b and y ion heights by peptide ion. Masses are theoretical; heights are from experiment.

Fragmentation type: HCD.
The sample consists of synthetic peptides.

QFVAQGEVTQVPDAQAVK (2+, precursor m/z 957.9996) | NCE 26
147.113 6.3 y1
246.181 3.8 y2
276.134 22.8 b2
317.218 7.6 y3
375.203 25.3 b3
445.277 2.5 y4
446.240 17.7 b4
516.314 8.9 y5
574.298 8.9 b5
631.320 5.1 b6
728.394 100.0 y7
735.383 2.5 y14 2+
760.362 10.1 b7
770.902 3.8 y15 2+
820.436 3.8 y16 2+
827.462 27.9 y8
859.431 8.9 b8
955.521 15.2 y9
960.479 3.8 b9
1056.568 39.2 y10
1088.537 6.3 b10
1155.637 24.0 y11
1187.605 12.7 b11
1284.658 11.4 b12
1341.701 46.8 y13
1469.759 12.7 y14
1470.722 6.3 b14
1540.797 25.3 y15

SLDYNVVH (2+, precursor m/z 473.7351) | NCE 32
156.077 100.0 y1
201.123 48.0 b2
255.145 75.0 y2
316.150 18.0 b3
354.214 11.0 y3
468.257 14.0 y4
631.320 25.0 y5
692.325 4.0 b6
746.347 68.0 y6

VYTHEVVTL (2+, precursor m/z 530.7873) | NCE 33
132.102 61.0 y1
233.150 92.0 y2
263.139 3.0 b2
315.648 5.0 b5 2+
332.218 8.0 y3
365.182 4.0 b6 2+
465.240 13.0 b8 2+
501.246 13.0 b4
630.288 82.0 b5
729.357 100.0 b6
828.425 40.0 b7
929.473 6.0 b8

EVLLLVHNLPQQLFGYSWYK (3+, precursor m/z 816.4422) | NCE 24
147.113 6.0 y1
229.118 26.0 b2
310.176 7.0 y2
342.202 18.0 b3
455.286 10.0 b4
459.774 2.0 b8 2+
475.724 4.0 y7 2+
496.255 5.0 y3
516.316 2.0 b9 2+
532.266 1.0 y8 2+
564.842 3.0 b10 2+
568.370 8.0 b5
583.287 13.0 y4
596.295 2.0 y9 2+
628.872 9.0 b11 2+
660.325 1.0 y10 2+
667.439 3.0 b6
692.901 39.0 b12 2+
708.851 75.0 y11 2+
746.351 10.0 y5
749.443 25.0 b13 2+
803.372 55.0 y6
804.498 4.0 b7
822.977 2.0 b14 2+
890.944 12.0 y14 2+
918.541 11.0 b8
940.478 15.0 y15 2+
950.441 100.0 y7
997.020 23.0 y16 2+
1031.625 88.0 b9
1053.562 20.0 y17 2+
1063.525 32.0 y8
1110.104 30.0 y18 2+
1128.678 3.0 b10
1191.583 22.0 y9
1256.736 10.0 b11
1319.642 5.0 y10
1384.795 5.0 b12
1416.695 17.0 y11
1497.879 3.0 b13
1643.822 2.0 y13

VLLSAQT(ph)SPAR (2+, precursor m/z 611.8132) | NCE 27
175.119 4.0 y1
213.160 93.0 b2
246.156 1.0 y2
326.244 19.0 b3
343.209 16.0 y3
370.160 3.0 y6 2+
405.679 9.0 y7 2+
413.276 8.0 b4
430.241 18.0 y4
449.195 12.0 y8 2+
484.313 4.0 b5
505.737 69.0 y9 2+
562.279 12.0 y10 2+
739.313 12.0 y6
810.351 29.0 y7
897.383 100.0 y8
1010.467 68.0 y9
1123.551 3.0 y10

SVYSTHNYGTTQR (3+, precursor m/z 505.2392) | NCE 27
187.108 13.0 b2
404.225 2.0 y3
437.203 1.0 b4
488.733 10.0 y8 2+
505.273 4.0 y4
539.257 9.0 y9 2+
562.294 7.0 y5
582.773 16.0 y10 2+
664.305 100.0 y11 2+
713.839 1.0 y12 2+
725.358 5.0 y6
839.401 9.0 y7
976.460 2.0 y8

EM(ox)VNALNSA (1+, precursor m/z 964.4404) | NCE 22
277.085 6.0 b2
291.130 3.0 y3
376.154 8.0 b3
404.214 5.0 y4
475.251 7.0 y5
490.197 17.0 b4
561.234 67.0 b5
589.294 24.0 y6
674.318 100.0 b6
688.362 17.0 y7
788.361 47.0 b7
875.393 46.0 b8

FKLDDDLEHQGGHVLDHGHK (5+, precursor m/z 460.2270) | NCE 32
147.113 78.0 y1
239.630 22.0 y4 2+
252.644 3.0 b4 2+
276.171 54.0 b2
284.172 36.0 y2
297.143 5.0 y5 2+
310.158 5.0 b5 2+
314.835 2.0 y8 3+
341.193 45.0 y3
353.685 16.0 y6 2+
367.671 6.0 b6 2+
389.255 26.0 b3
403.219 24.0 y7 2+
441.222 44.0 y12 3+
471.749 6.0 y8 2+
478.252 100.0 y4
484.236 15.0 y13 3+
504.282 18.0 b4
521.931 13.0 y14 3+
528.770 23.0 y10 2+
557.264 9.0 b9 2+
560.273 35.0 y15 3+
592.800 17.0 y11 2+
593.279 72.0 y5
598.615 34.0 y16 3+
619.309 19.0 b5
636.958 51.0 y17 3+
661.329 45.0 y12 2+
678.315 10.0 b12 2+
706.363 79.0 y6
717.351 26.0 y19 3+
725.850 18.0 y13 2+
734.336 49.0 b6
746.844 5.0 b13 2+
782.392 10.0 y14 2+
805.432 29.0 y7
1056.533 13.0 y10

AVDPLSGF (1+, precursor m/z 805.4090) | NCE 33
286.140 36.0 b3
310.140 22.0 y3
383.193 43.0 b4
496.277 17.0 b5
520.277 100.0 y5
583.309 14.0 b6
635.304 17.0 y6
640.330 13.0 b7

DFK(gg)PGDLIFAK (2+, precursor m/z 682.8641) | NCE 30
147.113 4.0 y1
218.150 4.0 y2
263.103 1.0 b2
365.218 10.0 y3
478.302 2.0 y4
505.241 62.0 b3
551.816 23.0 y9 2+
591.386 3.0 y5
625.351 3.0 y10 2+
763.435 5.0 y7
860.488 100.0 y8
1000.510 1.0 b8
1102.625 4.0 y9